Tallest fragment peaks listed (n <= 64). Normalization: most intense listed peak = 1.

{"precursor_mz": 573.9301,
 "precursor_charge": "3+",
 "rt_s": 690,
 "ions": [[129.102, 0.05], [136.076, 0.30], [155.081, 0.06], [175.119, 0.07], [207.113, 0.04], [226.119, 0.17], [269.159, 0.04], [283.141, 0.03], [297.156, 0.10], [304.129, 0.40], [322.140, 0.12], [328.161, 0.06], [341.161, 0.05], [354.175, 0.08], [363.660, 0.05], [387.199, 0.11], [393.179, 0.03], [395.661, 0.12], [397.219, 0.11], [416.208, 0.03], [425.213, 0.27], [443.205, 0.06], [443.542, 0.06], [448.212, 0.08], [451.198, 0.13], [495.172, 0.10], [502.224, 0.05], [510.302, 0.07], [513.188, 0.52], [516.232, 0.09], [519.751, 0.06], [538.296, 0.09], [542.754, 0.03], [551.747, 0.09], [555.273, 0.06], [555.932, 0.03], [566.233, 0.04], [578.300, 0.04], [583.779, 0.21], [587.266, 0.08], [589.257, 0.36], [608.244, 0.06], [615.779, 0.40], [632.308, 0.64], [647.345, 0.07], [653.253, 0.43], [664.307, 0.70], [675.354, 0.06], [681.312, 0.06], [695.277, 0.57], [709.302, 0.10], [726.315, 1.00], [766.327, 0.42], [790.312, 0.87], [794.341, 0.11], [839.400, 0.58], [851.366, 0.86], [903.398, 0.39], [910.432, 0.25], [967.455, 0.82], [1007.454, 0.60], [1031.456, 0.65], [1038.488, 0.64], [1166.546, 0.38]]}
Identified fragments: 726.315 y6-CH4SO | 790.312 y6 | 967.455 y9-CH4SO | 664.307 y13++ | 1031.456 y9 | 632.308 y13-CH4SO++ | 839.400 y7-CH4SO | 653.253 y5 | 615.779 y12++ | 304.129 b3-H2O | 903.398 y7 | 1166.546 y12-CH4SO | 589.257 y5-CH4SO | 136.076 imm. Y | 425.213 internal PGAAGA | 910.432 y8-CH4SO | 583.779 y12-CH4SO++ | 226.119 internal APG | 451.198 y3 | 322.140 b3 | 395.661 y6++ | 387.199 y3-CH4SO | 297.156 internal APGA | 516.232 y9++ | 551.747 y10++ | 354.175 internal PGAAG | 587.266 y11++ | 175.119 y1 | 519.751 y10-CH4SO++ | 555.273 y11-CH4SO++ | 502.224 y4-CH4SO | 363.660 y6-CH4SO++ | 393.179 b4
Interpretation: GTYAPGAAGAIHSDM(+15.99)ER (99%)
Elemental formula: C71H110N22O26S | Calculated mass: 1718.7682 Da | Mass error: +0.1 ppm | Intensity explained: 66% | Cleavages seen: 11 of 16 | Source protein: Obg-like ATPase homolog (PPAR00522_LOCUS8936, A0A7S0UYI7) | Location: 328-344 | Order not shown by the fragments: G1-Y3, G9-A10, S13-D14, M15-E16

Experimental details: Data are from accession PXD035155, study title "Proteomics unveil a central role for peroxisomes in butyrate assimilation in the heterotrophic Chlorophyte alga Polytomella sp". The sample was obtained from Polytomella sp. SAG 198.80. Sample conditions: strain: SAG 198.80; material: cells; medium: HBP medium with butyrate (1 gC/L); time: exponential growth phase. The protein sample was treated with trypsin for digestion. Instrument | Q Exactive HF.